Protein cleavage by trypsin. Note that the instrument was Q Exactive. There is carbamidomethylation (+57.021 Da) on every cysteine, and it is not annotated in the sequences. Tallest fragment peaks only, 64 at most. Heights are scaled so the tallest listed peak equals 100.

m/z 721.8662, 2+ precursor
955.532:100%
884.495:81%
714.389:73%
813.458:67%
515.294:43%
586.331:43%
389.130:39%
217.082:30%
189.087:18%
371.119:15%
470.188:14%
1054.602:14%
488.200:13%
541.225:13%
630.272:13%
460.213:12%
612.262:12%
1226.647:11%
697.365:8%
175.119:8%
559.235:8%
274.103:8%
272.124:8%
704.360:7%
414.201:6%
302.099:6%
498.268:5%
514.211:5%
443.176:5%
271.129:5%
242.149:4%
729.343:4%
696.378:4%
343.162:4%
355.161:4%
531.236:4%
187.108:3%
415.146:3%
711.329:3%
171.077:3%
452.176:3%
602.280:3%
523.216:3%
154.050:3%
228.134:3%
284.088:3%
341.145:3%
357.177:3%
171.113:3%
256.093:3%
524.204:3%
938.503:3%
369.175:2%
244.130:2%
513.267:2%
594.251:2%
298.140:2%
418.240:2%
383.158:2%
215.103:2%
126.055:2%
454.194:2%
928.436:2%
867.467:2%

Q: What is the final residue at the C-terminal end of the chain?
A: R, arginine.

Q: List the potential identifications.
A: SEGDVAAVQAPSGVR 0.99

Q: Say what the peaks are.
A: internal VA = 171.113, y1 = 175.119, internal DV-CO = 187.108, a2 = 189.087, internal DV = 215.103, b2 = 217.082, internal VQ = 228.134, internal VAA = 242.149, internal SGV = 244.130, b3-H2O = 256.093, internal GDV = 272.124, b3 = 274.103, internal EGD-H2O = 284.088, internal EGD = 302.099, internal GDVA = 343.162, internal DVAA = 357.177, b4-H2O = 371.119, b4 = 389.130, y4 = 418.240, b5-H2O = 470.188, b5 = 488.200, y5-NH3 = 498.268, y5 = 515.294, b6-H2O = 541.225, b6 = 559.235, y6 = 586.331, a7 = 602.280, b7-H2O = 612.262, b7 = 630.272, y7-H2O = 696.378, y7-NH3 = 697.365, b8-H2O = 711.329, y7 = 714.389, b8 = 729.343, y8 = 813.458, y9-NH3 = 867.467, y9 = 884.495, b10 = 928.436, y10-NH3 = 938.503, y10 = 955.532, y11 = 1054.602, y13 = 1226.647

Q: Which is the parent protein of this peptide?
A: Transcription elongation factor GreA (greA, A0AAW9D4C5, Burkholderia thailandensis), residues 134 to 148.

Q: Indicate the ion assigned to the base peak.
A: The ion y10 gives the peak at m/z 955.532; it corresponds to the last 10 residues (AAVQAPSGVR), charge 1+.

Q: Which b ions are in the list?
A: b2, b3, b4, b5, b6, b7, b8 and b10.